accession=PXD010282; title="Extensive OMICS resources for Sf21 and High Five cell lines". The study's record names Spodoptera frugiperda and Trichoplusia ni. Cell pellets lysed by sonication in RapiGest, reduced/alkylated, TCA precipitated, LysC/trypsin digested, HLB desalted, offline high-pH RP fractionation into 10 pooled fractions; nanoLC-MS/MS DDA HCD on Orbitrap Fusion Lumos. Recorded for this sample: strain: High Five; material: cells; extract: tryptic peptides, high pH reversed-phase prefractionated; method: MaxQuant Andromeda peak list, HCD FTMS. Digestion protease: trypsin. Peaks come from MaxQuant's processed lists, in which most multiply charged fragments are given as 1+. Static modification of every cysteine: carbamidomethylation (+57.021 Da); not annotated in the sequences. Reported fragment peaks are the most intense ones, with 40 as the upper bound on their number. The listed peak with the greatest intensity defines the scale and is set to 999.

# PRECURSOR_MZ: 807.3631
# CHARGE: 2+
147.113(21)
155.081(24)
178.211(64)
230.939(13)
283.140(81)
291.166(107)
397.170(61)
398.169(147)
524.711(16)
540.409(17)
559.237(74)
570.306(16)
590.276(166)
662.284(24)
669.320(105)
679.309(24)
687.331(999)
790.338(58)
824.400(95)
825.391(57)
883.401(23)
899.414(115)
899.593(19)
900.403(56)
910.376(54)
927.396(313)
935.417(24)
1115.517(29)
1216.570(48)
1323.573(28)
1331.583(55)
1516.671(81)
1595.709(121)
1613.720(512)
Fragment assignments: 147.11: y1; 291.17: y3; 590.28: y6; 687.33: y7; 824.40: y8; 1115.52: y10; 1216.57: y11; 1331.58: y12; 1516.67: y14; 155.08: b2; 283.14: b3; 398.17: b4; 662.28: b6; 790.34: b7; 927.40: b8; 1323.57: b12; 669.32: y7-H2O; 935.42: y9-NH3; 910.38: b8-NH3; 1613.72: precursor; 397.17: int(PPSD)
Hits:
1) PGQDTYQHPPSDGSK - 99%
Mods: none; Molecular formula: C68H100N20O26; Calculated mass: 1612.7118 Da; Measured neutral mass: 1612.712 Da